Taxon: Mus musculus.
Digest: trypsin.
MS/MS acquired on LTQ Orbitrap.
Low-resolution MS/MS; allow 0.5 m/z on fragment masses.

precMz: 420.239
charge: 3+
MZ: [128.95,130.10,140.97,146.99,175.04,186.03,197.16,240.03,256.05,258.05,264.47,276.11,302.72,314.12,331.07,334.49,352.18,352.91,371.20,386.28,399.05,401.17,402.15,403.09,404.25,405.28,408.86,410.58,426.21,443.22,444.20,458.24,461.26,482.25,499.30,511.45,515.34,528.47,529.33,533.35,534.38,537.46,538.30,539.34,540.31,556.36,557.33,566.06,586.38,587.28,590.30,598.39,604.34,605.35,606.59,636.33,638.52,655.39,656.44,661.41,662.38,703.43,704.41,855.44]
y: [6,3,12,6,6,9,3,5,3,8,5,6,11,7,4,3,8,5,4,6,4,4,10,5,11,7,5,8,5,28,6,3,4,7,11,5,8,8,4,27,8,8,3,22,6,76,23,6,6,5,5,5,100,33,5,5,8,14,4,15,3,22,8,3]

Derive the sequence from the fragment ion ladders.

The 3+ precursor ion, m/z 420.239, has neutral mass 1257.695 Da.

y ladder, read from the C-terminal end, beginning with water plus a proton (19.018):
y2 276.11: +257.09 = a gap that could be A + W, or C(+57.02) + P, or E + K/Q, or R + T
y3 404.25: +128.14 = K/Q
y4 533.35: +129.10 = E
y5 604.34: +70.99 = A
y6 703.43: +99.09 = V
From: last y ion; to: whole peptide (MH+); difference: 555.27 = an open gap

Start at 1.007 (a proton) and follow the b series from the N-terminus:
b1 186.03: +185.02 = K/Q with the terminal +57.02
b2 314.12: +128.09 = K/Q
b3 443.22: +129.10 = E
b4 556.36: +113.14 = L/I
b5 655.39: +99.03 = V
b7 855.44: +200.05 = a gap that could be A + E, or L/I + S, or T + V
Remaining mass between the last b ion and MH+ - H2O: 385.25 = an open gap

Together the steps give [Carbamidomethyl]-(K/Q)(K/Q)ELVAE(K/Q)[gap 257.09], with each open stretch written as its mass. Leu and Ile weigh the same, so both are written L.

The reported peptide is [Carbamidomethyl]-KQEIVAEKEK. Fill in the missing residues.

Gap 257.09 -> EK (257.138)
Its calculated mass is 1257.693 Da, and the precursor gives 1257.695.

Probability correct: 90%
Peaks accounted for: 604.34 = y5 | 556.36 = b4 | 605.35 = y5 13C | 443.22 = b3 | 533.35 = y4 | 557.33 = b4 13C | 703.43 = y6 | 539.34 = b4-NH3 | 655.39 = b5 | 404.25 = y3 | 302.72 = y5²⁺ | 186.03 = b1 | 537.46 = y9²⁺ | 352.18 = y6²⁺ | 704.41 = y6 13C | 534.38 = y4 13C | 515.34 = y4-H2O | 314.12 = b2 | 386.28 = y3-H2O | 540.31 = b4-NH3 13C | 444.20 = b3 13C | 276.11 = y2 | 426.21 = b3-NH3 | 408.86 = y7²⁺ | 656.44 = b5 13C | 855.44 = b7